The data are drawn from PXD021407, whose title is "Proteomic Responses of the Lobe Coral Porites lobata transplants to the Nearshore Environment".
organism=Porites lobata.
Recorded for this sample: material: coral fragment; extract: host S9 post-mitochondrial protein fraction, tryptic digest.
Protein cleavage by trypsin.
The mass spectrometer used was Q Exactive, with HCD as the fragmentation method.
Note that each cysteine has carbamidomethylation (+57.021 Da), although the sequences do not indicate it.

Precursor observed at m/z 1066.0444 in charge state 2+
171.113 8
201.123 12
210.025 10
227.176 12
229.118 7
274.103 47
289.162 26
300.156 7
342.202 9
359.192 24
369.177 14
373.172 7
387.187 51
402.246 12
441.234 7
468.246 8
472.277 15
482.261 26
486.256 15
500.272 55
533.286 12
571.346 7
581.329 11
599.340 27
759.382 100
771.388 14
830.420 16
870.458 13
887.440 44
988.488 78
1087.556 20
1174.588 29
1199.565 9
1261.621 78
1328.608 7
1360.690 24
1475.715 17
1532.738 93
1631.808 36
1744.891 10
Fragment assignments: y3 289.162, y4 402.246, y5 533.286, y7 759.382, y8 830.420, y9 887.440, y10 988.488, y11 1087.556, y12 1174.588, y13 1261.621, y14 1360.690, y15 1475.715, y16 1532.738, y17 1631.808, y18 1744.891, b3 274.103, b4 387.187, b5 500.272, b6 599.340, b8 771.388, b9 870.458, b4-H2O 369.177, b5-H2O 482.261, b6-H2O 581.329, a4 359.192, a5 472.277, a6 571.346, int LG 171.113, int VT 201.123, int IL 227.176, int DI 229.118, int ADI 300.156, int DIL 342.202
First choice: SADILVGDVSSVTGAPEMLGGR 99%
Mods: none; Monoisotopic mass: 2130.0627 Da; Mass error: +5.4 ppm; Explained intensity: 94%; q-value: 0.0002; Species: Porites lobata; Stretches of unproven order: S1-D3, P16-E17, G20-R22